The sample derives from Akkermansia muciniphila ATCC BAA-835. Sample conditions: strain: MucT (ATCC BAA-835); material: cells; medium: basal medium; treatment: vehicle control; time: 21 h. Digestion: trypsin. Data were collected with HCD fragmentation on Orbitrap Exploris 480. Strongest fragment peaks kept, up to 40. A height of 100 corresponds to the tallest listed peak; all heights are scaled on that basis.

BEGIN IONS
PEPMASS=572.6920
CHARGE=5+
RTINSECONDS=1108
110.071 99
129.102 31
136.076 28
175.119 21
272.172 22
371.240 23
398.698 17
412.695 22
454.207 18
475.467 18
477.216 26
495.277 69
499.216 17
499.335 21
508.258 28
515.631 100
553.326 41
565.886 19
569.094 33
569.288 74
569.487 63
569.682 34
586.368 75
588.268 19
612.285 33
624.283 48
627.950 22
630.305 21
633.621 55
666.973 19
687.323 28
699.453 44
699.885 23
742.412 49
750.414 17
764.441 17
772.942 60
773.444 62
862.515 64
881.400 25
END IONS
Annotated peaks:
175.119  y1 +R
272.172  y2 +P
371.240  y3 +V
499.335  y4 +K
586.368  y5 +S
699.453  y6 +L
862.515  y7 +Y
699.885  y11++
750.414  y12++ +T
630.305  b5
687.323  b6 +G
412.695  b7++ +H
477.216  b8++ +E
612.285  b11++ +VGN
454.207  b12+++ +H
881.400  b15++ +TWN
633.621  b16+++ +H
569.094  parent-H2O^5
569.288  parent-NH3^5
110.071  imm H
136.076  imm Y
569.487  parent-NH3^5 isotope
First choice: RMVNEGHEVGNHTWNHVYLSKVPR - 99%
Modifications: none | Elemental formula: C125H191N41O35S | Theoretical neutral mass: 2858.4147 Da | Precursor error: +3.1 ppm | Intensity explained: 56% | Backbone bonds with an ion: 16 of 23 | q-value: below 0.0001 | From protein: Polysaccharide deacetylase (Amuc_1500, B2UL49) | Taxon: Akkermansia muciniphila